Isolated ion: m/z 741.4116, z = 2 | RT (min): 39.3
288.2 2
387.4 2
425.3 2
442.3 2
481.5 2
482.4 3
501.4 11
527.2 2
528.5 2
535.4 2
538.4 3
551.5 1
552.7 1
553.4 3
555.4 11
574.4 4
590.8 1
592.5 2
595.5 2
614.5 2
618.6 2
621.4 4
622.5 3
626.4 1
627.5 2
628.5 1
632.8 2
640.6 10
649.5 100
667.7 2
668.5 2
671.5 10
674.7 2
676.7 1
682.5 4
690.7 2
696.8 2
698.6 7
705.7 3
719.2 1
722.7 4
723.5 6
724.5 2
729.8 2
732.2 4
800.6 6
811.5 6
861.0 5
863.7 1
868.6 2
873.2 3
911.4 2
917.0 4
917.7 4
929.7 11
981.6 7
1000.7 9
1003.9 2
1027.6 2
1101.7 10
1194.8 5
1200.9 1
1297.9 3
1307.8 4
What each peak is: 288.2 [y2]; 387.4 [y3]; 501.4 [y4]; 614.5 [y5]; 671.5 [y6]; 800.6 [y7]; 929.7 [y8]; 1000.7 [y9]; 1101.7 [y10]; 1297.9 [y12]; 649.5 [y12++]; 482.4 [b5]; 553.4 [b6]; 682.5 [b7]; 811.5 [b8]; 981.6 [b10]; 1194.8 [b12]; 1307.8 [b13]; 640.6 [y12-H2O++]
Sequence: ALPVTAEEGINVIR
Probability: 99%
PTMs: none
Monoisotopic mass: 1480.8249 Da
Matched intensity: 64%
Backbone bonds with an ion: 11 of 13
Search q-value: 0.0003
Protein match: scyllo-inositol 2-dehydrogenase (NADP(+)) IolW (iolW, O32223)
Residues: 326-339
Taxon: Bacillus subtilis
Precursor neutral mass: 1480.809 Da
Termini: one end was not made by the enzyme
Residues whose order the peaks leave open: A1-L2, P3-V4

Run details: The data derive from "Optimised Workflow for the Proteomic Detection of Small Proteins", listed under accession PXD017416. Sample from Bacillus subtilis subsp. subtilis str. 168. Sample conditions: strain: 168 trp+; material: cells (intracellular proteins); extract: Arg-C digest; method: LTQ Orbitrap Elite, CID. For these spectra the fragmentation method was CID. Low-resolution MS/MS; allow 0.5 m/z on fragment masses.